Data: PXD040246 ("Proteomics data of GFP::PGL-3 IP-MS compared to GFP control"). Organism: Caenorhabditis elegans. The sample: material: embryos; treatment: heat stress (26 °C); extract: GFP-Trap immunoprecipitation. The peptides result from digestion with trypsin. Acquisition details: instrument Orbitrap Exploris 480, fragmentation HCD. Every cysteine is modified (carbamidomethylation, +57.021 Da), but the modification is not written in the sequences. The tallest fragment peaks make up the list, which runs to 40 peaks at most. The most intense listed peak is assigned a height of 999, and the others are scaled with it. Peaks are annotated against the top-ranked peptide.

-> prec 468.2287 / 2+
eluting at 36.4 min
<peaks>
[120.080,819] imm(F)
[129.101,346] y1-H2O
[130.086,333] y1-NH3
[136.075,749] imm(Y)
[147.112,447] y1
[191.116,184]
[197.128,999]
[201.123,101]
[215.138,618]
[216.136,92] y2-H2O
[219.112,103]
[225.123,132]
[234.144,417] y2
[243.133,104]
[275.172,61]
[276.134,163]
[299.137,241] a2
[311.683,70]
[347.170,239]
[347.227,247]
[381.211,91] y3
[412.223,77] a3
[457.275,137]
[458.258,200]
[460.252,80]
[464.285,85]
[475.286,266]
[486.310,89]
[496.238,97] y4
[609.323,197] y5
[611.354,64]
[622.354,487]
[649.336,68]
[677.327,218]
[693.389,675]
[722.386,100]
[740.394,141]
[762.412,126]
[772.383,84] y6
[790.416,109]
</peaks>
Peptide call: YYIDFSK 99%
Modified residues: none
Molecular formula: C46H62N8O13
Error: -0.8 ppm
Share of listed intensity explained: 40%
Protein match: dTDP-D-glucose 4,6-dehydratase (bus-5, Q20697)
Species: Caenorhabditis elegans